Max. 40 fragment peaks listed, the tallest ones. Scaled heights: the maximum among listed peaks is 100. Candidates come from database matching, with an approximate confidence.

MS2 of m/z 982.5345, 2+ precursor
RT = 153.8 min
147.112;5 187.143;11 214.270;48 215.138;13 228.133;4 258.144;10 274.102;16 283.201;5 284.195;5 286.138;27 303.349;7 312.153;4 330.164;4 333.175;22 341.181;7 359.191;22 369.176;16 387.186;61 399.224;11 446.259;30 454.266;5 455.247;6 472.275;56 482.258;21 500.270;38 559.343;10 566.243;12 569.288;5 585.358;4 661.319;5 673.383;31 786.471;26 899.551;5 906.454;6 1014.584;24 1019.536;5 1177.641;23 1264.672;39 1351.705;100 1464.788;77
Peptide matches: {"LTDGIISSYDILNILGEK": "99%"}
Modifications: none
Chemical formula: C88H146N20O30
Calculated mass: 1963.0514 Da
Mass error: +1.6 ppm
Bonds covered: 15 of 17
Protein: DNA-directed RNA polymerase subunit beta' (rpoC, B9L7J7)
Precursor neutral mass: 1963.054 Da
Peak labels: 147.112 is y(1) | 333.175 is y(3) | 446.259 is y(4) | 559.343 is y(5) | 673.383 is y(6) | 786.471 is y(7) | 899.551 is y(8) | 1014.584 is y(9) | 1177.641 is y(10) | 1264.672 is y(11) | 1351.705 is y(12) | 1464.788 is y(13) | 215.138 is b(2) | 330.164 is b(3) | 387.186 is b(4) | 500.270 is b(5) | 258.144 is y(2)-18 | 312.153 is b(3)-18 | 369.176 is b(4)-18 | 482.258 is b(5)-18 | 187.143 is a(2) | 359.191 is a(4) | 472.275 is a(5) | 228.133 is int(LN) | 274.102 is int(TDG) | 284.195 is int(GII) | 286.138 is int(DGI) | 399.224 is int(DGII)

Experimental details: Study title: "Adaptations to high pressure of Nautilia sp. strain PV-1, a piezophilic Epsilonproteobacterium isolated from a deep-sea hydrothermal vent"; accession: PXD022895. The sample comes from Nautilia sp. PV-1. Recorded for this sample: strain: PV-1; material: cells; genome: NZ_CP026530. The protease used was trypsin. The experiment used Q Exactive HF as its mass spectrometer.